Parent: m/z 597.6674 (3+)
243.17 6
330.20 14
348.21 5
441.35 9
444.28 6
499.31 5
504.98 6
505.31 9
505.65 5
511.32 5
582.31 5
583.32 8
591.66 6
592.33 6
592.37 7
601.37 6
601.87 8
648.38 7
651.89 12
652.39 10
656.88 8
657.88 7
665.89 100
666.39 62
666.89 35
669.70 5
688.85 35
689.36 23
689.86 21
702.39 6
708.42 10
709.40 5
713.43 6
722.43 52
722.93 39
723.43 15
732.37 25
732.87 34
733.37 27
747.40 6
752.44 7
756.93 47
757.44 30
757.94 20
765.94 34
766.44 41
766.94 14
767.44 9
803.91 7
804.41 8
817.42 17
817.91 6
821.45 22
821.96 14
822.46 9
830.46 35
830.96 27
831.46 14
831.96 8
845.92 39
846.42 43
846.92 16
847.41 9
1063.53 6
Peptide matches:
#1 KALKPKFAESTEISEL, probability 0.99
Mods: none
Error: -1.2 ppm
Matched intensity: 31%
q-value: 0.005
Taxon: Homo sapiens
Peptide ends: one end was not made by the enzyme
Identified fragments:
- 665.89: b12++
- 722.43: b13++
- 756.93: b14-H2O++
- 830.46: b15++
- 765.94: b14++
- 821.45: b15-H2O++
- 330.20: y3-H2O
- 441.35: b4
- 656.88: b12-H2O++
- 648.38: b6-H2O
- 601.37: b11++
- 243.17: y2-H2O
- 713.43: b13-H2O++
- 348.21: y3

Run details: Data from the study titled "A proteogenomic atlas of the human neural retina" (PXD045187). Source organism: Homo sapiens. Conditions of this sample: material: neural retina; clinical group: healthy (no visual impairment). The protease used was chymotrypsin. For these measurements the instrument was timsTOF Pro 2. Fragment masses are of low resolution, good to about 0.5 m/z.